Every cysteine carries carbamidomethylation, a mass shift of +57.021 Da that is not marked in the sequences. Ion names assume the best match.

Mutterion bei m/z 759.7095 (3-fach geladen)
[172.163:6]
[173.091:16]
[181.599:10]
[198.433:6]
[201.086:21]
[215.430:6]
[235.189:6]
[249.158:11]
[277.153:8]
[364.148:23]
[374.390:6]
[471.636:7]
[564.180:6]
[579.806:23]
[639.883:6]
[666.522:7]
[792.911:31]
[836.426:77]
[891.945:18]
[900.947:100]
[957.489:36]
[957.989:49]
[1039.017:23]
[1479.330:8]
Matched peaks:
579.806  y9^2
792.911  y13^2
836.426  y14^2
900.947  y15^2
957.489  y16^2
1039.017  y17^2
201.086  b2
364.148  b3
891.945  y15-H2O^2
173.091  a2
249.158  internal-YL-CO
277.153  internal-YL
957.989  y16^2 iso1
Candidates, best first:
1) AEYLESPTIDEREQ[Deamidated]EVLVR (more likely than not, 80%)
Observed mass: 2276.107 Da

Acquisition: Digested with trypsin. Fragmentation by HCD; spectra measured on Orbitrap Fusion Lumos.